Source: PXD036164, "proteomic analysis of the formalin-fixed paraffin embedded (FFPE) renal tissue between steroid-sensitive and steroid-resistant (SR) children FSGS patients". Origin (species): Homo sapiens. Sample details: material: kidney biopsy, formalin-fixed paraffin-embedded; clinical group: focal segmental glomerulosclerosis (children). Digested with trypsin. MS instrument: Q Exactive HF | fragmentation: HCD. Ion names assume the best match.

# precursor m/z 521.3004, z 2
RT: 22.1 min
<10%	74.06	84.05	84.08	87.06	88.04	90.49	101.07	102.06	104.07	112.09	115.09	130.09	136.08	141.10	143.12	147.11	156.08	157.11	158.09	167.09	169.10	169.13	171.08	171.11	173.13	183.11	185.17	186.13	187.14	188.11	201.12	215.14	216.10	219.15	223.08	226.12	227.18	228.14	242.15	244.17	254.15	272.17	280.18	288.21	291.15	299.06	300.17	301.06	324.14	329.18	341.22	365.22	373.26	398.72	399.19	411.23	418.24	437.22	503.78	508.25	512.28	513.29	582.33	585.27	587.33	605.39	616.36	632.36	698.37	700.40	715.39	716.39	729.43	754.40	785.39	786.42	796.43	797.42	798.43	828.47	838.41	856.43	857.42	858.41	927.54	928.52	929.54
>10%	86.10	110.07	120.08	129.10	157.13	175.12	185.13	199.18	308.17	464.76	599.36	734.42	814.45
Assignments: 86.10 [L/I immonium], 464.76 [y7 2+], 734.42 [y6], 308.17 [b2], 175.12 [y1], 120.08 [F immonium], 110.07 [H immonium], 605.39 [y5], 84.05 [E-H2O immonium], 102.06 [E immonium], 280.18 [a2], 437.22 [b3], 158.09 [y1-NH3], 288.21 [y2], 928.52 [y7], 754.40 [b6], 418.24 [y3-NH3], 508.25 [b4]
Best match: LH[Carbamidomethyl]EAVFLR
Est. probability: 45%